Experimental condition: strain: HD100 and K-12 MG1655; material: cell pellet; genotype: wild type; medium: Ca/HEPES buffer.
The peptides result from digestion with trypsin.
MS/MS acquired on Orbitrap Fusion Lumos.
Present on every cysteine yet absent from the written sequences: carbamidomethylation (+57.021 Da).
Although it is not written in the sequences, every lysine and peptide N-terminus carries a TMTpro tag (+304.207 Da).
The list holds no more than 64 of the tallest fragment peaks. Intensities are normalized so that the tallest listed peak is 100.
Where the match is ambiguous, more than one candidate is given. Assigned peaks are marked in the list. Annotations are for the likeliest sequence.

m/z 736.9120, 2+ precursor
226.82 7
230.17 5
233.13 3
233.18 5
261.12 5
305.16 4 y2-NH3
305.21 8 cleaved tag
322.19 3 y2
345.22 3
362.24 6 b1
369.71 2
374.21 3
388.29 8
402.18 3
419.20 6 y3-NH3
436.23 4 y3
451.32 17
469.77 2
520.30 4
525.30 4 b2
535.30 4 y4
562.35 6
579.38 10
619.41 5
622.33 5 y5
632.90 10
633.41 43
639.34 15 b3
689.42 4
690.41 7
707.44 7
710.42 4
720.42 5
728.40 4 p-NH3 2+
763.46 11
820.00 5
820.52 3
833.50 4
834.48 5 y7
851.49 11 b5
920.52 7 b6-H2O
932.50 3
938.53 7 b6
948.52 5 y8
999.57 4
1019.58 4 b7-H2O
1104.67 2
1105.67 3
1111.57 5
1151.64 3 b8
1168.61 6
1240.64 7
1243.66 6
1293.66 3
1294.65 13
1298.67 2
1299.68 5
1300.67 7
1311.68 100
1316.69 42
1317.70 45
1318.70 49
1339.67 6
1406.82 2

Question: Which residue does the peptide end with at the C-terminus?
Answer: Arginine (R)

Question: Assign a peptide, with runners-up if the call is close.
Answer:
#1 GYNVLSVNFR (0.99)

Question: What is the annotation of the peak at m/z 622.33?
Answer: m/z 622.33 is labelled y5, which refers to the last 5 residues (SVNFR), charge 1+.

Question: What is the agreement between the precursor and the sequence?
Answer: Error in ppm: -0.9 (calculated m/z 736.9127).